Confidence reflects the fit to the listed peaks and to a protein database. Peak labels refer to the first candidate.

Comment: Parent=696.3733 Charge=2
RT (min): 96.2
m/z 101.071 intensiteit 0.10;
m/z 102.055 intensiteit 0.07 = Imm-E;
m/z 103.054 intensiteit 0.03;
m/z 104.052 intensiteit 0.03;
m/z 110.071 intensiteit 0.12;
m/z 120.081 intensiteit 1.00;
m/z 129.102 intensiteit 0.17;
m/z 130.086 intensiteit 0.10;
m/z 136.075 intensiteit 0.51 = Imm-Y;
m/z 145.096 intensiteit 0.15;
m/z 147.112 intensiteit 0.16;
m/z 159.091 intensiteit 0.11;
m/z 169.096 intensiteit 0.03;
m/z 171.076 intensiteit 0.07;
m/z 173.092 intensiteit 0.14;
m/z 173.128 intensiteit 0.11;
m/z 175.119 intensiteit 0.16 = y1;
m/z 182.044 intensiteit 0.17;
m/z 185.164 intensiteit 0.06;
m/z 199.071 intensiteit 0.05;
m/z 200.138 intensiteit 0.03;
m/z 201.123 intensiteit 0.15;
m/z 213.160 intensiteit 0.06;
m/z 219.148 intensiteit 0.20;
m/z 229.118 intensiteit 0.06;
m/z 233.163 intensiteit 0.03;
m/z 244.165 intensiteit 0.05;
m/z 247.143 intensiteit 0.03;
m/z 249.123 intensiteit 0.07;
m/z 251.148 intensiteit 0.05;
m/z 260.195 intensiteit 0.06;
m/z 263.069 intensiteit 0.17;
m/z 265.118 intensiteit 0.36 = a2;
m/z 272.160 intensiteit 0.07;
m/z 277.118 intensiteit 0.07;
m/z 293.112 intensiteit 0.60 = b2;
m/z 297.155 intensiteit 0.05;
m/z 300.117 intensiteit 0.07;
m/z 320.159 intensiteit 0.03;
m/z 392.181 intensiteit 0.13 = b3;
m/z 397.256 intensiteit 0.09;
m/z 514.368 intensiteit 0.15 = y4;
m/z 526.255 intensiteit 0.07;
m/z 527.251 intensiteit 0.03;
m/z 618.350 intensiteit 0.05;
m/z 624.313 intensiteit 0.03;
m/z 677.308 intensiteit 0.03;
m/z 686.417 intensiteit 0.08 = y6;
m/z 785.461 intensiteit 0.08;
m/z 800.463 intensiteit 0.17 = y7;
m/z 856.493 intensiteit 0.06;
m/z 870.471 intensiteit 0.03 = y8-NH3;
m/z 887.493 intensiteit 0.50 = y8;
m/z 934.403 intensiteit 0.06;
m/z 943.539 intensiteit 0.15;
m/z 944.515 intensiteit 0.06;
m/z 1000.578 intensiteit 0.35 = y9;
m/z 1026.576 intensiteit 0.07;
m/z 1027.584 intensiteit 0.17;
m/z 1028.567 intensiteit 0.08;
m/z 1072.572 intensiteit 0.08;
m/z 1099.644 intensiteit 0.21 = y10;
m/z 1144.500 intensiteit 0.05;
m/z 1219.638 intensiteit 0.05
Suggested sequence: YEVLSNGDLLIR (fairly high, 90%)
Modifications: none; Elemental formula: C62H102N16O20; Intensity explained: 40%; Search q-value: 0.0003; Protein: Ig-like domain-containing protein (MEDL_61772, A0A8S3V8H0); Protein positions: 232-243; Organism: Mytilus edulis; Residues whose order the peaks leave open: Y1-E2, G7-D8

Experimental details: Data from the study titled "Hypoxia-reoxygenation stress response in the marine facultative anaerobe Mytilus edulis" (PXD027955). The analysed material came from Mytilus edulis. The digesting enzyme was trypsin. Spectra were acquired on Q Exactive.